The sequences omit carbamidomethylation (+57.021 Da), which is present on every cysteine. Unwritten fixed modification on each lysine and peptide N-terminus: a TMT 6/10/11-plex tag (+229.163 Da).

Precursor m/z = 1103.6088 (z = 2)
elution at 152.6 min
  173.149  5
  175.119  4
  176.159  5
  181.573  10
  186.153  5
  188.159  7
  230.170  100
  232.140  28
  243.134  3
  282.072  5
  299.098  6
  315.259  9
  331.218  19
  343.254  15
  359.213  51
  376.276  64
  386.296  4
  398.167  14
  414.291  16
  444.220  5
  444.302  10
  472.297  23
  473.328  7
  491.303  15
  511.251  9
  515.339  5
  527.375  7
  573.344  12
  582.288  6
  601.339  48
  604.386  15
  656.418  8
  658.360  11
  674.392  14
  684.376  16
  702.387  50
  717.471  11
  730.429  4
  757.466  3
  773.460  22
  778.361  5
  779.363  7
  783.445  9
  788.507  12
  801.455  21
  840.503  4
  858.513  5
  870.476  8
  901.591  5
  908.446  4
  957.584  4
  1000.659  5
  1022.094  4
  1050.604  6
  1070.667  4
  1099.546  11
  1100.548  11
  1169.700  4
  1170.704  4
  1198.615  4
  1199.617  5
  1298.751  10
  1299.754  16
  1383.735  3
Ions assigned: 175.119 y1, 232.140 y2, 444.220 y4, 908.446 y8, 343.254 b1, 414.291 b2, 527.375 b3, 656.418 b4, 757.466 b5, 858.513 b6, 957.584 b7, 1070.667 b8, 840.503 b6-H2O, 315.259 a1, 386.296 a2, 230.170 tag ion
Proposed peptide: LALETTVLVESYTLPDGR (prob. 99%)
Molecular formula: C96[13C]4H165N22[15N]O32 | Calculated mass: 2205.2096 Da | Precursor mass error: -2.9 ppm | Intensity explained: 26% | Cleavages seen: 12 of 17 | Protein: Actin-related protein 2 (Actr2, P61161) | Protein's organism: Mus musculus | Neutral mass: 2205.203 Da

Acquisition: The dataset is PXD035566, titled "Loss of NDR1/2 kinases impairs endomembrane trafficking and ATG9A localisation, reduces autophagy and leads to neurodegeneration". Organism of origin: Mus musculus. Sample conditions: strain: C57BL/6J background; material: hippocampus; time: postnatal day 20; extract: total proteome (phospho-enrichment flow-through), high-pH reversed-phase fraction; tmt mix: 5 control and 5 Ndr1/2 double knockout hippocampi; fraction: high-pH fraction 4. Protease used: trypsin. The fragmentation method was HCD, and the measurements were made on Orbitrap Eclipse.